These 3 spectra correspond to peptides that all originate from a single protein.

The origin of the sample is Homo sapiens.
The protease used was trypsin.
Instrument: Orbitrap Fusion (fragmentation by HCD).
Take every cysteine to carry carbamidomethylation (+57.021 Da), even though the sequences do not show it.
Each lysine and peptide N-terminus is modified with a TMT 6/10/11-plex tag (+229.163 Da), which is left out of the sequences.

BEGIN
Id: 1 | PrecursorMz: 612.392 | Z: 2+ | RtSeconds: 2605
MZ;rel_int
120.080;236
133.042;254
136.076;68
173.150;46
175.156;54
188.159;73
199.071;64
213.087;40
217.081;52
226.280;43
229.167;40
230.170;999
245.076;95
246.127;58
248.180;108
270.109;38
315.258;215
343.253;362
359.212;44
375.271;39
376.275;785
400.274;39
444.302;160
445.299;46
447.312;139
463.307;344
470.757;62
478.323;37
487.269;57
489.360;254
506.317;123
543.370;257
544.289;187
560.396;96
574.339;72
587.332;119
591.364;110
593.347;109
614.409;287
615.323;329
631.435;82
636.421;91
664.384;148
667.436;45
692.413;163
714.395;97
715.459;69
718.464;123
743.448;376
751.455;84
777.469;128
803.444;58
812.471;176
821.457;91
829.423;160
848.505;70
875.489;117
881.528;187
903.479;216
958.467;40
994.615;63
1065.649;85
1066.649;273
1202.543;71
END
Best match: LYSALAK
P(correct): 99%
Identified fragments:
230.170 → whole tag
376.275 → y1
343.253 → b1
614.409 → y4-NH3
543.370 → y3-NH3
315.258 → a1
881.528 → y6
664.384 → b4
447.312 → y2
777.469 → b5
718.464 → y5
506.317 → b2
593.347 → b3
560.396 → y3
631.435 → y4
848.505 → b6
136.076 → immonium Y
478.323 → a2

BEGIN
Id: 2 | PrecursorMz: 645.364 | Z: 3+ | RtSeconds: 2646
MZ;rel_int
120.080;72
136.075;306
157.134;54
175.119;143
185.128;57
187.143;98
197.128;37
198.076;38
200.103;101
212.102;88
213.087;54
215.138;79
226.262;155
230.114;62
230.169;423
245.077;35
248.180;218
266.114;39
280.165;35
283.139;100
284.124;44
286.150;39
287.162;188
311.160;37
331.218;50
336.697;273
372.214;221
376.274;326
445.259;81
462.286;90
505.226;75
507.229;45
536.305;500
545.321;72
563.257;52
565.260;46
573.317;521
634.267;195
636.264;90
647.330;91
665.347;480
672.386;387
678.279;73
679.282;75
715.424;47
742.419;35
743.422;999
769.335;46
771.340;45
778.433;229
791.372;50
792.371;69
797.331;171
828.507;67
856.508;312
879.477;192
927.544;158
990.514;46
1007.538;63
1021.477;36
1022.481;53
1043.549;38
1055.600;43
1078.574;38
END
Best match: TNQVAIAQTLECK
P(correct): 99%
Identified fragments:
743.422 → b5
573.317 → b3
536.305 → y2
665.347 → y3
230.169 → whole tag
672.386 → b4
376.274 → y1
856.508 → b6
778.433 → y4
879.477 → y5
927.544 → b7
200.103 → AQ internal
187.143 → TL-CO internal
212.102 → QT-H2O internal
445.259 → b2
215.138 → TL internal
545.321 → a3
828.507 → a6
1007.538 → y6
230.114 → QT internal
185.128 → AI internal
157.134 → AI-CO internal
331.218 → b1
715.424 → a5
990.514 → y6-NH3
1055.600 → b8
1078.574 → y7
197.128 → TL-H2O internal

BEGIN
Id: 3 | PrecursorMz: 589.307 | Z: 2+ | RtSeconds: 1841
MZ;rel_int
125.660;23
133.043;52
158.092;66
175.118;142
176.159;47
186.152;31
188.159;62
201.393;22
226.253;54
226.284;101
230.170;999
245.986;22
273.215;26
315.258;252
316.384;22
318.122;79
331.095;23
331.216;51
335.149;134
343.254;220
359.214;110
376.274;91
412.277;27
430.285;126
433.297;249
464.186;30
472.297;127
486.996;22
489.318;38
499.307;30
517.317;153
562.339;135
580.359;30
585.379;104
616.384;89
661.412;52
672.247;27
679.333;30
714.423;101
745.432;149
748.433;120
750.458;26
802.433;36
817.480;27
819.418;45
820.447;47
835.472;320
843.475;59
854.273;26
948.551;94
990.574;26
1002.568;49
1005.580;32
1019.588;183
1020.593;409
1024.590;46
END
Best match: ELLEECR
P(correct): 98%
Identified fragments:
230.170 → whole tag
175.118 → y1
335.149 → y2
472.297 → b2
359.214 → b1
585.379 → b3
714.423 → b4
318.122 → y2-NH3
158.092 → y1-NH3
843.475 → b5
133.043 → immonium C(cam)
331.216 → a1
819.418 → y6
464.186 → y3

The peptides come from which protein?
Nocturnin (NOCT, Q9UK39).

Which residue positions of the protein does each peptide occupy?
LYSALAK (74-80), ELLEECR (109-115), TNQVAIAQTLECK (262-274).

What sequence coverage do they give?
27 of 431 amino acid residues (6%).